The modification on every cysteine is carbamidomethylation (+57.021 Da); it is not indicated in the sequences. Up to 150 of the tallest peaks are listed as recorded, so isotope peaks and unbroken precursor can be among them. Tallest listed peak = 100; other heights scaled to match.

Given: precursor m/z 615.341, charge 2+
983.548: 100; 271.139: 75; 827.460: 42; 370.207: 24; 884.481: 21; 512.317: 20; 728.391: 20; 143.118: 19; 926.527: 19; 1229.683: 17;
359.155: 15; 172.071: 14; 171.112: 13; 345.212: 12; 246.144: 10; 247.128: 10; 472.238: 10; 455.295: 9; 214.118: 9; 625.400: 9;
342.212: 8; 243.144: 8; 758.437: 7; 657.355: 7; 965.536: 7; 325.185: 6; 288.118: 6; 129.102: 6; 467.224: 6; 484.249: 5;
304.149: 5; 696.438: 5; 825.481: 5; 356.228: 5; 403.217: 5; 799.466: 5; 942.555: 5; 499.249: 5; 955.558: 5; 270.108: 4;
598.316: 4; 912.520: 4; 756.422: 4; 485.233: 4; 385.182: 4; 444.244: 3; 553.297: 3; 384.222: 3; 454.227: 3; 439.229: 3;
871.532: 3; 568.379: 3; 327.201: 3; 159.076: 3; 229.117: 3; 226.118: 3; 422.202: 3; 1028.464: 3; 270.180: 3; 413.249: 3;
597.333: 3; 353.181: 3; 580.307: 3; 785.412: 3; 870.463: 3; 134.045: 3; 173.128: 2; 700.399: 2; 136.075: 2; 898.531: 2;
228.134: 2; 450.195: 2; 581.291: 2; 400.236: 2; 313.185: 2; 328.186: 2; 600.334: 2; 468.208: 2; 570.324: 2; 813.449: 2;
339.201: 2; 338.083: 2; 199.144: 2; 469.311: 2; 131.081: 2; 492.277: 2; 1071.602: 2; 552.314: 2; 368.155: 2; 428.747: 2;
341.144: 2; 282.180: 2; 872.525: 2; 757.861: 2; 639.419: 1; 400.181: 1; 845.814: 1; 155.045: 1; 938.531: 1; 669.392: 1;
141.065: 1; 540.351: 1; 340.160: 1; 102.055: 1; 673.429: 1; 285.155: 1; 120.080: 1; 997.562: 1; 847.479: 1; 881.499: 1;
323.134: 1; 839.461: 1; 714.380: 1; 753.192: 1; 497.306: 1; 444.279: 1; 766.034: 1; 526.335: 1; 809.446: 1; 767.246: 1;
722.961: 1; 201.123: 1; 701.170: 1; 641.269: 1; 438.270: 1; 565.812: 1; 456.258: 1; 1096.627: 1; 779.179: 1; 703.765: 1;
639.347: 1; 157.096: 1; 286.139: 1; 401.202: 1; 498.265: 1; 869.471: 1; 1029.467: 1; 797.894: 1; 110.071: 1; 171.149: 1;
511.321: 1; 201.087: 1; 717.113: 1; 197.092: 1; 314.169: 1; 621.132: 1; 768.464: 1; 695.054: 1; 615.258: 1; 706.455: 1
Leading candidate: ASEAIKGAVVGID (confident)
PTMs: none; Elemental formula: C53H92N14O19; Explained intensity: 41%; Cleavages seen: 11 of 12; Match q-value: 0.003; Observed mass: 1228.667 Da
Annotation: 102.055: immonium E; 131.081: a2; 134.045: y1; 141.065: b2-H2O; 159.076: b2; 228.134: int. GAV; 229.117: y2-H2O; 247.128: y2; 270.108: b3-H2O; 270.180: int. AVV; 286.139: y3-H2O; 288.118: b3; 304.149: y3; 314.169: int. EAI; 327.201: int. GAVV; 341.144: b4-H2O; 356.228: int. KGAV; 359.155: b4; 401.202: int. SEAI; 403.217: y4; 444.244: a5; 454.227: b5-H2O; 472.238: b5; 492.277: b11++; 600.334: b6; 639.347: b7-H2O; 657.355: b7; 700.399: a8; 728.391: b8; 758.437: y8; 799.466: a9; 809.446: b9-H2O; 827.460: b9; 898.531: a10; 926.527: b10; 942.555: y10; 955.558: a11; 965.536: b11-H2O; 983.548: b11; 1071.602: y11; 1096.627: b12

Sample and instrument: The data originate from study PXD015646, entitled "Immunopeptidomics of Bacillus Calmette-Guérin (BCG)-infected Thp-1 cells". Sample details: organism: Homo sapiens infected with Mycobacterium bovis BCG; strain: THP-1; material: macrophage-like cells (PMA-differentiated); treatment: infection with BCG-GFP; extract: HLA class I-bound peptides (W6/32 immunoprecipitation); fraction: pooled odd HPLC fractions. Proteolytic digestion was not part of the sample preparation. Spectra were acquired on Orbitrap Fusion Lumos.